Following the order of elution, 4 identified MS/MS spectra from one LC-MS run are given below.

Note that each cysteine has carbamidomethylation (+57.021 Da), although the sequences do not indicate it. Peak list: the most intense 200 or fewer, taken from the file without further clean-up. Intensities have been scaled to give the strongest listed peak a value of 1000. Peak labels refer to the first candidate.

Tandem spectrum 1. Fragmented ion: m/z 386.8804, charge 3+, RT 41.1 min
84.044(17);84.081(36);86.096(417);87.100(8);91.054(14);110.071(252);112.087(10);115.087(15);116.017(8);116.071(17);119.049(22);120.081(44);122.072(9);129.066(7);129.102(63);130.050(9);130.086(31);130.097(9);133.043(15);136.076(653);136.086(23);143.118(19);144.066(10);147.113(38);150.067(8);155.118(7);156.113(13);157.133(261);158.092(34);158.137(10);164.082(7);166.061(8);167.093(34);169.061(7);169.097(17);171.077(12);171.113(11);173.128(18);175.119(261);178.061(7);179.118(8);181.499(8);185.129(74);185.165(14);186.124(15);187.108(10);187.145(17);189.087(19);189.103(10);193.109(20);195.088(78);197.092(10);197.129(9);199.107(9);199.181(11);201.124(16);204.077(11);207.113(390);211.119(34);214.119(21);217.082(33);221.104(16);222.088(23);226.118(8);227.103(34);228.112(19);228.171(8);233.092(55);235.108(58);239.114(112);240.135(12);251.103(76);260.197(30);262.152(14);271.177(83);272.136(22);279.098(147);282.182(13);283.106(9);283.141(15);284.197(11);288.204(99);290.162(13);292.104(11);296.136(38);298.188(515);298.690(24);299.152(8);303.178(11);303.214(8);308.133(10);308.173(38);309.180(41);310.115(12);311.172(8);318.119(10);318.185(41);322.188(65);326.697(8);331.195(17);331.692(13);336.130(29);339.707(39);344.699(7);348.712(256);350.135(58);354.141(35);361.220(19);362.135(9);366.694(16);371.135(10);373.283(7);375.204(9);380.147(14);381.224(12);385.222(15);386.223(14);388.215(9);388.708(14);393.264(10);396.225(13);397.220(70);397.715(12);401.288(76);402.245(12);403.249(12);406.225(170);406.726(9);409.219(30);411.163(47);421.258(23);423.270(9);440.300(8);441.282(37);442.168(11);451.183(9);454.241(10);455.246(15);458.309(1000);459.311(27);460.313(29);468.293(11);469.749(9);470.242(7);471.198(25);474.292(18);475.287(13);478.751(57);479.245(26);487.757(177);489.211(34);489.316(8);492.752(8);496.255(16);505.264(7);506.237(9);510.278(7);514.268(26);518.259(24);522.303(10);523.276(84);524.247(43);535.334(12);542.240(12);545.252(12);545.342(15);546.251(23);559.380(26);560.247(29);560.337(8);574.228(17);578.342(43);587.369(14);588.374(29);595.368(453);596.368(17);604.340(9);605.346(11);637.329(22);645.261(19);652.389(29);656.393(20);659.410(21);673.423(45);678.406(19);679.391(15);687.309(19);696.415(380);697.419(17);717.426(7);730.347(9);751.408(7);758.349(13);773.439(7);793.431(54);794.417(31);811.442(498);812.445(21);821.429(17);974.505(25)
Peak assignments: L/I immonium at 86.096, L/I immonium iso1 at 87.100, H immonium at 110.071, R-NH3 immonium at 112.087, Y immonium at 136.076, GI-CO internal at 143.118, a_2 at 157.133, y_1-NH3 at 158.092, a_2 iso1 at 158.137, HG-CO internal at 167.093, GI internal at 171.113, y_1 at 175.119, b_2 at 185.129, DT-CO internal at 189.087, HG internal at 195.088, AY-CO internal at 207.113, TH-CO internal at 211.119, DT internal at 217.082, TH-H2O internal at 221.104, AY internal at 235.108, TH internal at 239.114, YD-CO internal at 251.103, y_2-NH3 at 271.177, YD internal at 279.098, GII internal at 284.197, y_2 at 288.204, THG internal at 296.136, y_5²⁺ at 298.188, y_5²⁺ iso1 at 298.690, HGI internal at 308.173, DTH-H2O internal at 336.130, y_6-H2O²⁺ at 339.707, y_6²⁺ at 348.712, AYD internal at 350.135, DTH internal at 354.141, YDT-H2O internal at 362.135, YDT internal at 380.147, y_7-H2O²⁺ at 397.220, y_7-NH3²⁺ at 397.715, y_3 at 401.288, y_7²⁺ at 406.225, y_7²⁺ iso1 at 406.726, THGI internal at 409.219, DTHG internal at 411.163, HGII internal at 421.258, y_4-H2O at 440.300, y_4-NH3 at 441.282, AYDT internal at 451.183, y_4 at 458.309, y_4 iso1 at 459.311, y_8-H2O²⁺ at 478.751, y_8-NH3²⁺ at 479.245, y_8²⁺ at 487.757, y_9-H2O²⁺ at 514.268, y_9²⁺ at 523.276, b_5-H2O at 546.251, y_5-NH3 at 578.342, y_5 at 595.368, y_5 iso1 at 596.368, y_6-H2O at 678.406, y_6-NH3 at 679.391, y_6 at 696.415, y_6 iso1 at 697.419, b_7 at 758.349, y_7-H2O at 793.431, y_7-NH3 at 794.417, y_7 at 811.442, y_7 iso1 at 812.445, y_8 at 974.505
Peptide call: LAYDTHGIIR
Assignment confidence: firm, 99%
Modifications: none
Formula: C52H83N15O15
Monoisotopic mass: 1157.6193 Da
Precursor mass error: +0.1 ppm
Matched intensity: 78%
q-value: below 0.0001
Precursor neutral mass: 1157.619 Da
Order not shown by the fragments: none
Apparently also in the isolation window: VNVSLLK/2 at m/z 386.75, with y_1 at 147.113, b_2 at 214.119, y_2 at 260.197, y_3 at 373.283, y_4 at 460.313, y_5 at 559.380, y_6 at 673.423

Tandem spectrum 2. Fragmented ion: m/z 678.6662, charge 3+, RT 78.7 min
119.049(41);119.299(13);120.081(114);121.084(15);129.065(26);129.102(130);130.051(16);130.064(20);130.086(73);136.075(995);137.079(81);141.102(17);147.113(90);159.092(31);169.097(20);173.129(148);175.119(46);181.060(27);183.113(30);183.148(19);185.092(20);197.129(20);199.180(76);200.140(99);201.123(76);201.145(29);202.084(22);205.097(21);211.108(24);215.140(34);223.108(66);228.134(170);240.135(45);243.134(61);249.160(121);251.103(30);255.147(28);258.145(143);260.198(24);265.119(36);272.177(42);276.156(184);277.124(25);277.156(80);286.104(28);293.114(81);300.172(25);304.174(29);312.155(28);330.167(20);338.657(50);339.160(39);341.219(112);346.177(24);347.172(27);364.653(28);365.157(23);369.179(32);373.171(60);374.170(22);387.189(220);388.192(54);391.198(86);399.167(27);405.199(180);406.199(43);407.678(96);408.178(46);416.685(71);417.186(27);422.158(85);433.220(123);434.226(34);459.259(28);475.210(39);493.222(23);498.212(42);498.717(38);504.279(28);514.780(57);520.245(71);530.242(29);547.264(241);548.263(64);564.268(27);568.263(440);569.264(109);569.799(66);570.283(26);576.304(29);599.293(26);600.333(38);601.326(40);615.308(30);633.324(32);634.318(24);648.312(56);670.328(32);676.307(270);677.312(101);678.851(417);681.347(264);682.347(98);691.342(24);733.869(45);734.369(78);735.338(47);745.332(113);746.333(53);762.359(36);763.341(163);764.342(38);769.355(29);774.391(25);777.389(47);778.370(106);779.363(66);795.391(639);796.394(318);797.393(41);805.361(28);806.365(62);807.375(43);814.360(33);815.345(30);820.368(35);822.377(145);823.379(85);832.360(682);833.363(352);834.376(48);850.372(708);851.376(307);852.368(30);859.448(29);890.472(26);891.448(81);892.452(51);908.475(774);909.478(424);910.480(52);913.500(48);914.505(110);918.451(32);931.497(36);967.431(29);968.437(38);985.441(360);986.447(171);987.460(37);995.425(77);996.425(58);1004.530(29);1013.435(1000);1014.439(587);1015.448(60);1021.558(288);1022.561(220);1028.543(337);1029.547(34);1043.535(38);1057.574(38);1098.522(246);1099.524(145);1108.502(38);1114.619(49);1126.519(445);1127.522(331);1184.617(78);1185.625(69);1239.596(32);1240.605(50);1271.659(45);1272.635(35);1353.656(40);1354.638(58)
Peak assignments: F immonium at 120.081, F immonium iso1 at 121.084, y_1-H2O at 129.102, y_1-NH3 at 130.086, Y immonium at 136.075, Y immonium iso1 at 137.079, y_1 at 147.113, LN-CO internal at 200.140, LN-CO internal iso1 at 201.145, SY-CO internal at 223.108, LN internal at 228.134, YL-CO internal at 249.160, SY internal at 251.103, y_2-H2O at 258.145, YE-CO internal at 265.119, y_2 at 276.156, YL internal at 277.156, YE internal at 293.114, b_2 at 304.174, b_5²⁺ at 338.657, b_5²⁺ iso1 at 339.160, LLN internal at 341.219, b_6-H2O²⁺ at 373.171, y_3-H2O at 387.189, y_3-H2O iso1 at 388.192, NLY internal at 391.198, y_3 at 405.199, LYE internal at 406.199, b_7-H2O²⁺ at 416.685, b_7-H2O²⁺ iso1 at 417.186, YEE internal at 422.158, b_3 at 433.220, b_3 iso1 at 434.226, b_8-H2O²⁺ at 498.212, b_8-H2O²⁺ iso1 at 498.717, YLLN internal at 504.279, NLYE internal at 520.245, b_4-NH3 at 530.242, b_4 at 547.264, b_4 iso1 at 548.263, y_4 at 568.263, y_4 iso1 at 569.264, a_5 at 648.312, b_5 at 676.307, b_5 iso1 at 677.312, y_5 at 681.347, y_5 iso1 at 682.347, b_12²⁺ at 733.869, b_12²⁺ iso1 at 734.369, b_6-H2O at 745.332, b_6-H2O iso1 at 746.333, b_6 at 763.341, b_6 iso1 at 764.342, y_6-NH3 at 778.370, y_6 at 795.391, y_6 iso1 at 796.394, y_6 iso2 at 797.393, a_7 at 822.377, a_7 iso1 at 823.379, b_7-H2O at 832.360, b_7-H2O iso1 at 833.363, b_7 at 850.372, b_7 iso1 at 851.376, y_7-H2O at 890.472, y_7-NH3 at 891.448, y_7-NH3 iso1 at 892.452, y_7 at 908.475, y_7 iso1 at 909.478, y_7 iso2 at 910.480, a_8 at 985.441, a_8 iso1 at 986.447, b_8-H2O at 995.425, b_8-H2O iso1 at 996.425, y_8-NH3 at 1004.530, b_8 at 1013.435, b_8 iso1 at 1014.439, b_8 iso2 at 1015.448, y_8 at 1021.558, y_8 iso1 at 1022.561, a_9 at 1098.522, a_9 iso1 at 1099.524, b_9-H2O at 1108.502, b_9 at 1126.519, b_9 iso1 at 1127.522, y_9 at 1184.617, y_9 iso1 at 1185.625, b_10 at 1239.596, y_10 at 1271.659, b_11 at 1353.656
Peptide call: RFENESSYLLNLYEEK
Assignment confidence: firm, 99%
Modifications: none
Formula: C91H136N22O31
Monoisotopic mass: 2032.9742 Da
Precursor mass error: +1.3 ppm
Matched intensity: 80%
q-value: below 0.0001
Precursor neutral mass: 2032.977 Da
Order not shown by the fragments: R1-F2

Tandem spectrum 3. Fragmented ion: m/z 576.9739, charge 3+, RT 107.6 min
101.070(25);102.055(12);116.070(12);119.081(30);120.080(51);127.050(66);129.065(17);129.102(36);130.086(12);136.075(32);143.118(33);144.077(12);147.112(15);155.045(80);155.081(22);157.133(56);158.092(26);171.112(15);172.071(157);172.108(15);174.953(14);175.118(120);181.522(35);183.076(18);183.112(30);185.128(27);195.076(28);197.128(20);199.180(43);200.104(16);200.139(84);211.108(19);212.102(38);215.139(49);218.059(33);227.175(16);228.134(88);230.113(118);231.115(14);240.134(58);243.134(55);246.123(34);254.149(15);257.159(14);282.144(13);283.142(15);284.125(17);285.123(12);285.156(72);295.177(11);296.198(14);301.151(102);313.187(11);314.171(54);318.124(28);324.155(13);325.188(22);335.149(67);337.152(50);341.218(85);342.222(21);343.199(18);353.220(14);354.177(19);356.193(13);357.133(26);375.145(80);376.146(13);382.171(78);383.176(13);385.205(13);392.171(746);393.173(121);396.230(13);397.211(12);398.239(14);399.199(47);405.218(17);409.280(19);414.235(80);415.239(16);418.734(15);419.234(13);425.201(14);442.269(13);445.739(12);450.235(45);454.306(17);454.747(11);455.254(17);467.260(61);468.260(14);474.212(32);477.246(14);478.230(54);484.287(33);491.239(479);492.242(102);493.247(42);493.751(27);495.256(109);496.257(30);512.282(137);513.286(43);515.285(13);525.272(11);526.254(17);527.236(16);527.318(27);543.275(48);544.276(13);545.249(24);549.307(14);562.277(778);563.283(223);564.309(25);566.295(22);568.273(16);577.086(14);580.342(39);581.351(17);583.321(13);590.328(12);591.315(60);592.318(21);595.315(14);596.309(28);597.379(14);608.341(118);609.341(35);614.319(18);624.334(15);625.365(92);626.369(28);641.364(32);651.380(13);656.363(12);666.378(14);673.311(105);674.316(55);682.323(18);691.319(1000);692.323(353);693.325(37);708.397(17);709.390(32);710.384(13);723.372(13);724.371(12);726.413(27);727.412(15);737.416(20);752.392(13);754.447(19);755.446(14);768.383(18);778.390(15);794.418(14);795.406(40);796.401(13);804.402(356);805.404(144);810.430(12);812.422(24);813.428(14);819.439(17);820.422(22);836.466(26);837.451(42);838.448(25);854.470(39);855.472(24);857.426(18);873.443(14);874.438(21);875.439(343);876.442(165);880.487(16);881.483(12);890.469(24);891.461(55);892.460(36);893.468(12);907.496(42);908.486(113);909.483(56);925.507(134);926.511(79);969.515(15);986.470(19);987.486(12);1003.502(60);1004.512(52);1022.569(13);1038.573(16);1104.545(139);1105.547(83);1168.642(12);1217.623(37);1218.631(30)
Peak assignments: Q immonium at 101.070, E immonium at 102.055, AV-CO internal at 143.118, a_2 at 144.077, b_2-NH3 at 155.045, AL-CO internal at 157.133, y_1-NH3 at 158.092, AV internal at 171.112, b_2 at 172.071, QA-CO internal at 172.108, y_1 at 175.118, AL internal at 185.128, IT-H2O internal at 197.128, LI-CO internal at 199.180, QA internal at 200.104, NL-CO internal at 200.139, TQ-H2O internal at 212.102, IT internal at 215.139, GC internal at 218.059, LI internal at 227.175, NL internal at 228.134, TQ internal at 230.113, TQ internal iso1 at 231.115, LE internal at 243.134, y_4²⁺ at 246.123, a_3 at 257.159, TQA-H2O internal at 283.142, b_3 at 285.156, TQA internal at 301.151, QAL internal at 313.187, ALE internal at 314.171, y_2-NH3 at 318.124, ITQ-H2O internal at 325.188, y_2 at 335.149, LNL internal at 341.218, LNL internal iso1 at 342.222, ITQ internal at 343.199, y_3-NH3 at 375.145, y_3-NH3 iso1 at 376.146, b_4-NH3 at 382.171, b_4-NH3 iso1 at 383.176, ALEA internal at 385.205, y_3 at 392.171, y_3 iso1 at 393.173, b_4 at 399.199, ITQA internal at 414.235, ITQA internal iso1 at 415.239, y_4-NH3 at 474.212, a_5 at 484.287, y_4 at 491.239, y_4 iso1 at 492.242, y_4 iso2 at 493.247, b_5-NH3 at 495.256, b_5-NH3 iso1 at 496.257, b_5 at 512.282, b_5 iso1 at 513.286, y_5-NH3 at 545.249, y_5 at 562.277, y_5 iso1 at 563.283, b_6-NH3 at 608.341, b_6-NH3 iso1 at 609.341, b_6 at 625.365, b_6 iso1 at 626.369, y_6-H2O at 673.311, y_6-H2O iso1 at 674.316, y_6 at 691.319, y_6 iso1 at 692.323, y_6 iso2 at 693.325, b_7-H2O at 708.397, b_7-NH3 at 709.390, b_7 at 726.413, b_7 iso1 at 727.412, y_7 at 804.402, y_7 iso1 at 805.404, b_8-H2O at 836.466, b_8-NH3 at 837.451, b_8-NH3 iso1 at 838.448, b_8 at 854.470, b_8 iso1 at 855.472, y_8-H2O at 857.426, y_8 at 875.439, y_8 iso1 at 876.442, b_9-H2O at 907.496, b_9-NH3 at 908.486, b_9-NH3 iso1 at 909.483, b_9 at 925.507, b_9 iso1 at 926.511, y_9-NH3 at 986.470, y_9 at 1003.502, y_9 iso1 at 1004.512, y_10 at 1104.545, y_10 iso1 at 1105.547, y_11 at 1217.623, y_11 iso1 at 1218.631
Peptide call: GNLNLITQALEAVGCR
Assignment confidence: firm, 99%
Modifications: only the fixed ones
Formula: C72H125N23O24S
Monoisotopic mass: 1727.8989 Da
Precursor mass error: +0.6 ppm
Matched intensity: 80%
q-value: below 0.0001
Precursor neutral mass: 1727.900 Da
Order not shown by the fragments: G1-N2

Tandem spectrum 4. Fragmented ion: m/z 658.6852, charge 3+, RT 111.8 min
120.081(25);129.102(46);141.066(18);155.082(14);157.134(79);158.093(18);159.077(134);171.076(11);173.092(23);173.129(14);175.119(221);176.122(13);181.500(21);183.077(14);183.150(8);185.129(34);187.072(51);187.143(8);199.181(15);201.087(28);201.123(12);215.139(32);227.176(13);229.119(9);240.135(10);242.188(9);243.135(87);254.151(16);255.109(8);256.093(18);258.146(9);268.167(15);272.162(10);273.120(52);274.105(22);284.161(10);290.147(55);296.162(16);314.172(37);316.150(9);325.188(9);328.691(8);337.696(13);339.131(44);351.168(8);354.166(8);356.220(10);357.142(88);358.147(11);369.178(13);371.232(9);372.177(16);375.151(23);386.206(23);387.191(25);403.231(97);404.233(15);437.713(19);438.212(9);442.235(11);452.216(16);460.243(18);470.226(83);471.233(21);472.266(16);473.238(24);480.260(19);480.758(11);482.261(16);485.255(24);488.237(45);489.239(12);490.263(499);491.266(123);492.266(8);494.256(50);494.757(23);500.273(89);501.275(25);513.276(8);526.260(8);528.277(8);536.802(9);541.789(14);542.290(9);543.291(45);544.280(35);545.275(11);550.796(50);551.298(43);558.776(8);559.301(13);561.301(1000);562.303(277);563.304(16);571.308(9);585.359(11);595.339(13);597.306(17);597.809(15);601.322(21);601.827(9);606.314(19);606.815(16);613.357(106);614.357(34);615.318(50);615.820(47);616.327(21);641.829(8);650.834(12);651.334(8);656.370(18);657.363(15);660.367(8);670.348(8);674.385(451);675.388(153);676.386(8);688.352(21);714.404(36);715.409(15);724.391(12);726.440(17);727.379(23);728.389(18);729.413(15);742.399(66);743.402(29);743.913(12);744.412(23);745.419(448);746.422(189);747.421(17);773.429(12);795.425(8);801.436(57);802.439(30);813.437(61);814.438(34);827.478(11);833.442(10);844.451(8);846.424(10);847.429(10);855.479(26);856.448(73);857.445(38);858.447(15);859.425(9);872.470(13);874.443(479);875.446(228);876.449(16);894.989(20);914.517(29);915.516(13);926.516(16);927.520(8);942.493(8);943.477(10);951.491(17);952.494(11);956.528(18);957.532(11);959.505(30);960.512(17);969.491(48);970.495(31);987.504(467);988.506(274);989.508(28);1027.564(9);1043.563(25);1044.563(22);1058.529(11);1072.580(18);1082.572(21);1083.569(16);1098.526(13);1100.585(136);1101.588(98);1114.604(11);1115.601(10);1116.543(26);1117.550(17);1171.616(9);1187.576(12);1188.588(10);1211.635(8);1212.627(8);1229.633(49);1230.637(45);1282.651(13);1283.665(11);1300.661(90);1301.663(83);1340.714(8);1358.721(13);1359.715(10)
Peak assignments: AI-CO internal at 157.134, y_1-NH3 at 158.093, a_2 at 159.077, EA-CO internal at 173.092, SL-CO internal at 173.129, y_1 at 175.119, y_1 iso1 at 176.122, EA-H2O internal at 183.077, AI internal at 185.129, b_2 at 187.072, TI-CO internal at 187.143, LL-CO internal at 199.181, EA internal at 201.087, SL internal at 201.123, TI internal at 215.139, LL internal at 227.176, LD internal at 229.119, KE-H2O internal at 240.135, IK internal at 242.188, EL internal at 243.135, IAS-H2O internal at 254.151, b_3-H2O at 256.093, KE internal at 258.146, IAS internal at 272.162, y_2-NH3 at 273.120, b_3 at 274.105, y_2 at 290.147, LEA-H2O internal at 296.162, LEA internal at 314.172, SLD internal at 316.150, y_6-H2O²⁺ at 328.691, y_6²⁺ at 337.696, EEL-H2O internal at 354.166, ELL internal at 356.220, b_4-H2O at 357.142, b_4-H2O iso1 at 358.147, KEE-H2O internal at 369.178, IKE internal at 371.232, EEL internal at 372.177, b_4 at 375.151, y_3-NH3 at 386.206, KEE internal at 387.191, y_3 at 403.231, y_3 iso1 at 404.233, b_8²⁺ at 437.713, b_8²⁺ iso1 at 438.212, a_5 at 460.243, b_5-H2O at 470.226, b_5-H2O iso1 at 471.233, y_4-NH3 at 473.238, b_9-H2O²⁺ at 485.255, b_5 at 488.237, b_5 iso1 at 489.239, y_4 at 490.263, y_4 iso1 at 491.266, y_4 iso2 at 492.266, b_9²⁺ at 494.256, b_9²⁺ iso1 at 494.757, IKEE internal at 500.273, IKEE internal iso1 at 501.275, b_10-H2O²⁺ at 541.789, b_10-H2O²⁺ iso1 at 542.290, y_5-H2O at 543.291, b_10²⁺ at 550.796, b_10²⁺ iso1 at 551.298, y_5 at 561.301, y_5 iso1 at 562.303, y_5 iso2 at 563.304, b_11-H2O²⁺ at 606.314, b_11-H2O²⁺ iso1 at 606.815, b_11²⁺ at 615.318, b_11²⁺ iso1 at 615.820, b_12-H2O²⁺ at 641.829, b_12²⁺ at 650.834, b_12²⁺ iso1 at 651.334, y_6-H2O at 656.370, y_6 at 674.385, y_6 iso1 at 675.388, y_6 iso2 at 676.386, y_13²⁺ at 743.913, y_7 at 745.419, y_7 iso1 at 746.422, y_7 iso2 at 747.421, y_8-H2O at 856.448, y_8-H2O iso1 at 857.445, y_8-H2O iso2 at 858.447, a_9 at 959.505, a_9 iso1 at 960.512, b_9-H2O at 969.491, b_9-H2O iso1 at 970.495, b_9 at 987.504, b_9 iso1 at 988.506, b_9 iso2 at 989.508, b_10-H2O at 1082.572, b_10-H2O iso1 at 1083.569, b_10 at 1100.585, b_10 iso1 at 1101.588, b_11 at 1229.633, b_11 iso1 at 1230.637, b_12-H2O at 1282.651, b_12-H2O iso1 at 1283.665, b_12 at 1300.661, b_12 iso1 at 1301.663, y_12-H2O at 1340.714, y_12 at 1358.721, y_12 iso1 at 1359.715
Peptide call: DASTIKEELLEAIASLDR
Assignment confidence: firm, 99%
Modifications: none
Formula: C84H144N22O32
Monoisotopic mass: 1973.0317 Da
Precursor mass error: +1.0 ppm
Matched intensity: 75%
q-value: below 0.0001
Precursor neutral mass: 1973.034 Da
Order not shown by the fragments: D1-A2

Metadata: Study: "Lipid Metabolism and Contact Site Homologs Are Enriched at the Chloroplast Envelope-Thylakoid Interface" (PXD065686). The sample comes from Lathyrus oleraceus. The sample: material: chloroplast membrane fraction; extract: sucrose gradient membrane fraction, in-gel tryptic digest. The protease used was trypsin. The data come from Orbitrap Eclipse.